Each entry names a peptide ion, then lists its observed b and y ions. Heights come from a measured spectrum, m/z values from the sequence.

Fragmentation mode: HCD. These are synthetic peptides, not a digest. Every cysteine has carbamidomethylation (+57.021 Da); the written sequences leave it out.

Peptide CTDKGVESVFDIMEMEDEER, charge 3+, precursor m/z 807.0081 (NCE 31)
175.119 | 33 y1
304.162 | 10 y2
433.204 | 32 y3
439.190 | 20 b8²⁺
488.724 | 6 b9²⁺
548.231 | 32 y4
619.772 | 53 b11²⁺
661.297 | 26 b6
677.274 | 48 y5
790.340 | 20 b7
808.314 | 82 y6
877.372 | 35 b8
937.357 | 90 y7
976.440 | 33 b9
1068.397 | 100 y8
1181.481 | 19 y9
1238.536 | 48 b11
1296.508 | 8 y10

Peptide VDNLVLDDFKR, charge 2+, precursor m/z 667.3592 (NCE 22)
175.119 | 10 y1
215.103 | 7 b2
303.214 | 3 y2
329.146 | 41 b3
397.214 | 3 y6²⁺
442.230 | 57 b4
446.748 | 3 y7²⁺
450.282 | 10 y3
503.290 | 4 y8²⁺
541.298 | 37 b5
560.311 | 94 y9²⁺
565.309 | 21 y4
617.825 | 28 y10²⁺
654.382 | 10 b6
680.336 | 40 y5
769.409 | 6 b7
793.420 | 100 y6
884.436 | 4 b8
892.489 | 66 y7
1005.573 | 8 y8
1031.504 | 1 b9
1119.616 | 4 y9
1159.599 | 2 b10
1234.643 | 1 y10

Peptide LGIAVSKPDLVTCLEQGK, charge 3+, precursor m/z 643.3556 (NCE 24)
147.113 | 3 y1
171.113 | 11 b2
204.134 | 5 y2
284.197 | 24 b3
332.193 | 6 y3
355.234 | 15 b4
367.679 | 4 y6²⁺
418.203 | 19 y7²⁺
454.302 | 10 b5
461.235 | 8 y4
467.737 | 3 y8²⁺
497.800 | 4 b10²⁺
547.334 | 2 b11²⁺
574.320 | 13 y5
597.858 | 3 b12²⁺
630.319 | 9 y11²⁺
677.874 | 2 b13²⁺
694.366 | 8 y12²⁺
734.350 | 21 y6
737.882 | 33 y13²⁺
787.416 | 57 y14²⁺
822.935 | 100 y15²⁺
835.398 | 47 y7
879.477 | 14 y16²⁺
881.509 | 3 b9
907.988 | 33 y17²⁺
934.466 | 4 y8
994.593 | 19 b10
1047.550 | 2 y9
1093.662 | 8 b11
1259.630 | 13 y11

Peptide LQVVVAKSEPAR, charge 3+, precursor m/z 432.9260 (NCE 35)
175.119 | 81 y1
242.150 | 58 b2
341.218 | 11 b3
343.209 | 46 y3
344.193 | 22 y6²⁺
379.711 | 25 y7²⁺
429.246 | 42 y8²⁺
472.251 | 21 y4
478.780 | 44 y9²⁺
528.314 | 29 y10²⁺
559.283 | 100 y5
592.343 | 11 y11²⁺
687.378 | 59 y6
758.416 | 91 y7
857.484 | 57 y8
956.552 | 18 y9

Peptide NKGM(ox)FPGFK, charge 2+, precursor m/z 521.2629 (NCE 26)
147.113 | 11 y1
243.145 | 18 b2
294.181 | 4 y2
300.167 | 3 b3
351.203 | 3 y3
447.202 | 4 b4
448.255 | 21 y4
464.241 | 35 y8²⁺
594.270 | 6 b5
595.324 | 8 y5
742.359 | 8 y6
748.345 | 4 b7
799.381 | 100 y7
895.413 | 6 b8
927.476 | 1 y8

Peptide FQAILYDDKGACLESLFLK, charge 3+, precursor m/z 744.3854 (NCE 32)
147.113 | 31 y1
260.197 | 23 y2
276.134 | 100 b2
347.171 | 60 b3
407.265 | 22 y3
460.255 | 9 b4
607.381 | 20 y5
633.350 | 10 y11²⁺
690.863 | 10 y12²⁺
736.424 | 10 y6
748.366 | 17 b13²⁺
748.377 | 17 y13²⁺
829.908 | 42 y14²⁺
886.450 | 73 y15²⁺
942.992 | 21 y16²⁺
978.511 | 57 y17²⁺
1009.539 | 8 y8
1042.540 | 10 y18²⁺
1080.576 | 7 y9
1137.597 | 35 y10

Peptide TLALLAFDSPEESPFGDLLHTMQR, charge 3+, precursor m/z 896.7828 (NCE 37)
175.119 | 12 y1
215.139 | 90 b2
268.136 | 1 y4²⁺
286.176 | 100 b3
303.178 | 9 y2
336.666 | 1 y5²⁺
399.260 | 23 b4
434.218 | 14 y3
449.750 | 1 y7²⁺
507.263 | 1 y8²⁺
512.344 | 3 b5
535.266 | 32 y4
535.774 | 4 y9²⁺
583.381 | 1 b6
609.308 | 3 y10²⁺
657.835 | 15 y11²⁺
672.325 | 40 y5
701.351 | 6 y12²⁺
765.872 | 3 y13²⁺
785.409 | 19 y6
830.393 | 1 y14²⁺
878.920 | 10 y15²⁺
898.493 | 32 y7
922.436 | 4 y16²⁺
979.949 | 1 y17²⁺
1013.520 | 7 y8
1070.541 | 18 y9
1089.002 | 1 y19²⁺
1217.609 | 9 y10
1314.662 | 56 y11
1401.694 | 21 y12
1530.737 | 7 y13
1659.780 | 2 y14
1756.832 | 6 y15
1843.864 | 1 y16
1958.891 | 1 y17

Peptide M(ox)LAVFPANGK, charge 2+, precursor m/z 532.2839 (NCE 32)
147.113 | 5 y1
204.134 | 6 y2
243.637 | 1 y5²⁺
261.127 | 66 b2
317.171 | 2 y6²⁺
318.177 | 14 y3
332.164 | 55 b3
389.214 | 4 y4
431.232 | 7 b4
486.267 | 100 y5
578.301 | 1 b5
633.336 | 60 y6
675.353 | 2 b6
732.404 | 40 y7
803.441 | 66 y8
916.525 | 6 y9

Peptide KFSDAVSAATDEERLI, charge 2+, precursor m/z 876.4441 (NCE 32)
132.102 | 2 y1
276.171 | 33 b2
363.203 | 16 b3
401.287 | 18 y3
478.230 | 33 b4
530.330 | 26 y4
549.267 | 21 b5
648.335 | 32 b6
659.372 | 36 y5
735.367 | 6 b7
754.355 | 7 b14²⁺
774.399 | 13 y6
806.404 | 7 b8
810.897 | 8 b15²⁺
875.447 | 23 y7
877.441 | 86 b9
946.484 | 39 y8
1017.521 | 34 y9
1093.516 | 6 b11
1104.553 | 100 y10
1203.622 | 32 y11
1274.659 | 24 y12
1389.686 | 9 y13
1476.718 | 22 y14
1623.786 | 5 y15

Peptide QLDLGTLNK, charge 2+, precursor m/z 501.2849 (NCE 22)
147.113 | 8 y1
242.150 | 16 b2
261.156 | 14 y2
323.200 | 4 y6²⁺
357.177 | 5 b3
374.240 | 12 y3
380.714 | 8 y7²⁺
437.256 | 1 y8²⁺
470.261 | 3 b4
475.287 | 14 y4
532.309 | 100 y5
645.393 | 20 y6
741.414 | 1 b7
760.420 | 53 y7
855.457 | 1 b8
873.504 | 6 y8

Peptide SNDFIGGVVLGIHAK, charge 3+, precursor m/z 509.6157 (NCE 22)
147.113 | 2 y1
202.082 | 33 b2
218.150 | 3 y2
263.161 | 1 y5²⁺
317.109 | 19 b3
319.703 | 9 y6²⁺
355.209 | 5 y3
369.237 | 10 y7²⁺
418.771 | 2 y8²⁺
447.282 | 7 y9²⁺
464.178 | 8 b4
468.293 | 5 y4
475.793 | 79 y10²⁺
525.314 | 38 y5
532.335 | 83 y11²⁺
577.262 | 4 b5
605.869 | 39 y12²⁺
638.398 | 31 y6
663.382 | 100 y13²⁺
691.305 | 5 b7
720.404 | 10 y14²⁺
737.467 | 18 y7
790.373 | 10 b8
836.535 | 2 y8
889.441 | 7 b9
893.557 | 3 y9
950.578 | 14 y10
1063.662 | 1 y11

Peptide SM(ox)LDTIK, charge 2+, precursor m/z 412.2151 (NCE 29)
147.113 | 49 y1
235.075 | 32 b2
260.197 | 17 y2
348.159 | 4 b3
361.245 | 25 y3
368.699 | 4 y6²⁺
463.186 | 2 b4
476.271 | 30 y4
564.233 | 2 b5
589.356 | 100 y5
736.391 | 8 y6

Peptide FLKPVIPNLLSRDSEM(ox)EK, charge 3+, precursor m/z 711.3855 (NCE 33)
147.113 | 17 y1
212.099 | 10 y3²⁺
261.160 | 12 b2
276.155 | 6 y2
389.255 | 3 b3
423.191 | 7 y3
486.307 | 2 b4
552.233 | 2 y4
639.265 | 5 y5
669.322 | 6 y11²⁺
698.460 | 3 b6
717.848 | 82 y12²⁺
774.390 | 34 y13²⁺
823.925 | 10 y14²⁺
872.451 | 100 y15²⁺
936.498 | 11 y16²⁺
997.425 | 5 y8
1110.510 | 8 y9
1223.594 | 3 y10
1337.637 | 6 y11
1434.689 | 53 y12
1547.773 | 4 y13